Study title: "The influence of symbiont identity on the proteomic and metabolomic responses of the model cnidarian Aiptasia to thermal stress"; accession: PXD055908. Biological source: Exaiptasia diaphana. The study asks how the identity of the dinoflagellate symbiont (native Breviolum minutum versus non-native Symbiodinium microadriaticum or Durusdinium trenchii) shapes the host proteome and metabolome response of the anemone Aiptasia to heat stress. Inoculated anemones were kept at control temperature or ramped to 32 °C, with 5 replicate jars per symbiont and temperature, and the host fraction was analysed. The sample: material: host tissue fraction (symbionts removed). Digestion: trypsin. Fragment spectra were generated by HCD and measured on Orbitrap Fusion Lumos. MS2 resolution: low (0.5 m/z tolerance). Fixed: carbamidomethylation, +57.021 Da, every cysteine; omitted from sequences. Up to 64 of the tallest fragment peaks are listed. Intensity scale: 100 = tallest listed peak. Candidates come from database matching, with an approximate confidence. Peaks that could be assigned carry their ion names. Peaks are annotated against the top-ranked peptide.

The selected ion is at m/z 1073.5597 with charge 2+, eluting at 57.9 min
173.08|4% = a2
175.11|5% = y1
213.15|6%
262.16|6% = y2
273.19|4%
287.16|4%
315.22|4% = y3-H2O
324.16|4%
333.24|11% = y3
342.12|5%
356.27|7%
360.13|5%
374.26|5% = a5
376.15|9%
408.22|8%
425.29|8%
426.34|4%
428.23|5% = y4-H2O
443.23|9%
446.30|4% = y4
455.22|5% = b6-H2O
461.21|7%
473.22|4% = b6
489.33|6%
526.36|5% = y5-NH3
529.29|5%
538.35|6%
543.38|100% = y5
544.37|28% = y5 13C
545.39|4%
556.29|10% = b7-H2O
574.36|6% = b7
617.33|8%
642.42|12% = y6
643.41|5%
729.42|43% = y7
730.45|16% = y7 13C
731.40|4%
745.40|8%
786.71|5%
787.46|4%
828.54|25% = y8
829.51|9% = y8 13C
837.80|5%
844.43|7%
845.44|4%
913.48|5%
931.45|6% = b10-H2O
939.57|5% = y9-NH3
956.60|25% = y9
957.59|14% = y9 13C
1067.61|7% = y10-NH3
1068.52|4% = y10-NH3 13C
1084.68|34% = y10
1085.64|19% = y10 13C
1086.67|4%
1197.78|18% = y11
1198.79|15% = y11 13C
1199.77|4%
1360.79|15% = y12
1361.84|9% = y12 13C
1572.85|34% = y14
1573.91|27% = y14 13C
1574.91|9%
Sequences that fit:
- LSSGGATPDYLQQVSVPIASR: 0.99
Elemental formula: C93H152N26O32; Intensity explained: 76%; Cleavages seen: 14 of 20; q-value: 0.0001; Protein: Uncharacterized protein (A0A913YKW9); Protein positions: 658-678; Organism: Exaiptasia diaphana